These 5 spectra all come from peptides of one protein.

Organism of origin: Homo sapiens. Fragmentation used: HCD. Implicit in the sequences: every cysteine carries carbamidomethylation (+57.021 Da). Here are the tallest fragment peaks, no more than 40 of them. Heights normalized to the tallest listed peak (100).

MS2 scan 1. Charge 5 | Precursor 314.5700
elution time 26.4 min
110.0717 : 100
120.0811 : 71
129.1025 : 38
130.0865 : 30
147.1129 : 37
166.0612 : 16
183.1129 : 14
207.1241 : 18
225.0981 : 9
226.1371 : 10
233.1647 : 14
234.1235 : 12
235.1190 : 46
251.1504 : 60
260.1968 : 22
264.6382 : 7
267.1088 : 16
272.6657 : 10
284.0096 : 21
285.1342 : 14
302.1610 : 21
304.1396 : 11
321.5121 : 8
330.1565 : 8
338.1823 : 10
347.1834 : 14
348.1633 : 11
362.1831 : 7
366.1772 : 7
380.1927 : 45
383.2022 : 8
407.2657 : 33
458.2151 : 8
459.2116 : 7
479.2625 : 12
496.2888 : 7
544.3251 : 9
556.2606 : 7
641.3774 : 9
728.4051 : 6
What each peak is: 147.11 = y1 +K; 260.20 = y2 +L; 407.27 = y3 +F; 544.33 = y4 +H; 272.67 = y4²⁺; 641.38 = y5 +P; 728.41 = y6 +S; 321.51 = y8³⁺ +PH; 251.15 = b2 +LH; 380.19 = b3 +E; 479.26 = b4 +V; 129.10 = y1-H2O; 130.09 = y1-NH3; 362.18 = b3-H2O; 207.12 = internal PH-CO; 225.10 = internal HS; 235.12 = internal PH; 267.11 = internal HE; 285.13 = internal HF; 366.18 = internal HEV; 459.21 = internal HSPH; 556.26 = internal PHSPH; 110.07 = imm(H); 120.08 = imm(F)
Possible sequences: {"LHEVQPHSPHFLK": "high, 90%"}

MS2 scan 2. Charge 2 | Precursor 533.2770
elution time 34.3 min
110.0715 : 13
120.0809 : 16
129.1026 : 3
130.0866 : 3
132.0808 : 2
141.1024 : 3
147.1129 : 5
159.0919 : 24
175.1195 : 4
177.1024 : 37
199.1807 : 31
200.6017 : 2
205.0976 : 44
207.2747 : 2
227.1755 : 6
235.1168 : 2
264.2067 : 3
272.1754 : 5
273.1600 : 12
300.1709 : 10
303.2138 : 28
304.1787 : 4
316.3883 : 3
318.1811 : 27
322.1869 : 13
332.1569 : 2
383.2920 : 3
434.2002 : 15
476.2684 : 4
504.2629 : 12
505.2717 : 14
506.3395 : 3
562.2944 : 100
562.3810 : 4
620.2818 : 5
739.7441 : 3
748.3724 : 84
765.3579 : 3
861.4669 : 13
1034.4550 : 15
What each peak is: 147.11 = y1 +K; 303.21 = y2 +R; 505.27 = y4 +SD; 562.29 = y5 +G; 748.37 = y6 +W; 861.47 = y7 +L; 205.10 = b2 +GF; 318.18 = b3 +L; 504.26 = b4 +W; 129.10 = y1-H2O; 130.09 = y1-NH3; 300.17 = b3-H2O; 177.10 = a2; 476.27 = a4; 120.08 = imm(F); 159.09 = imm(W)
Possible sequences: {"GFLWGSDRK": "very high, 99%"}

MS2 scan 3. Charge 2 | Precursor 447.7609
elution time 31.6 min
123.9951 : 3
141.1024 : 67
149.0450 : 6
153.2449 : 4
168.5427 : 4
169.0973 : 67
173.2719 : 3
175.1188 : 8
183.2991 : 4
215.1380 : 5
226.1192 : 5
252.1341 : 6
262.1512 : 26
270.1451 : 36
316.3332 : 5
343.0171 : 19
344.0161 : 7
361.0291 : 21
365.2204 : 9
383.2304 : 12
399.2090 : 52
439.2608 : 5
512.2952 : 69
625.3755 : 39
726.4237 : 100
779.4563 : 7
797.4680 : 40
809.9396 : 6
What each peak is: 175.12 = y1 +R; 262.15 = y2 +S; 399.21 = y3 +H; 512.30 = y4 +L; 625.38 = y5 +L; 726.42 = y6 +T; 797.47 = y7 +A; 169.10 = b2 +PA; 270.15 = b3 +T; 383.23 = b4 +L; 779.46 = y7-H2O; 252.13 = b3-H2O; 365.22 = b4-H2O; 141.10 = a2; 215.14 = internal TL
Possible sequences: {"PATLLHSR": "very high, 99%"}

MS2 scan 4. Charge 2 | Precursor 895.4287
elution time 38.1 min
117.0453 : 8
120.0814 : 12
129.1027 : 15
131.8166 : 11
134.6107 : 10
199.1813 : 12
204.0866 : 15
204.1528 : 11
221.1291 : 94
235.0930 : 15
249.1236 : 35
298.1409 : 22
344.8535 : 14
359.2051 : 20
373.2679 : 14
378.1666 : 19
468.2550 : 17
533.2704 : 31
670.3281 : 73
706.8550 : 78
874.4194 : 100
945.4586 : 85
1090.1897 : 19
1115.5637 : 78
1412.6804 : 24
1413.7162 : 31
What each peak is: 359.21 = y3 +SPR; 533.27 = y5 +SS; 670.33 = y6 +H; 874.42 = y8 +GF; 945.46 = y9 +A; 1115.56 = y11 +GL; 706.86 = y14²⁺ +PAE; 249.12 = b2 +TF; 378.17 = b3 +E; 221.13 = a2; 298.14 = internal EPA; 120.08 = imm(F)
Possible sequences: {"TFEPAEGLAGFHSSSPR": "very high, 99%"}

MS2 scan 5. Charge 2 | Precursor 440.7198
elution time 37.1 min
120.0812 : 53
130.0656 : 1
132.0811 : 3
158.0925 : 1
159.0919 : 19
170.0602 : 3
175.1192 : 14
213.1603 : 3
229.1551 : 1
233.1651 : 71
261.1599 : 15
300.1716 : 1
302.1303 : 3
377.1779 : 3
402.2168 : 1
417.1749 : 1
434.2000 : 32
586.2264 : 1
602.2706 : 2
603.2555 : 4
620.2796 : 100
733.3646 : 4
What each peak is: 175.12 = y1 +R; 377.18 = y3 +SD; 434.20 = y4 +G; 620.28 = y5 +W; 733.36 = y6 +L; 261.16 = b2 +FL; 158.09 = y1-NH3; 417.17 = y4-NH3; 602.27 = y5-H2O; 603.26 = y5-NH3; 302.13 = y5-NH3²⁺; 233.17 = a2; 300.17 = internal LW; 120.08 = imm(F); 159.09 = imm(W)
Possible sequences: {"FLWGSDR": "very high, 99%"}

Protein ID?
KN motif and ankyrin repeat domain-containing protein 4 (KANK4, Q5T7N3).

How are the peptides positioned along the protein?
PATLLHSR (166-173), TFEPAEGLAGFHSSSPR (203-219), GFLWGSDRK (521-529), FLWGSDR (522-528), LHEVQPHSPHFLK (802-814).

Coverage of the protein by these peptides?
The peptides include 47 of the 995 residues of the protein (5%).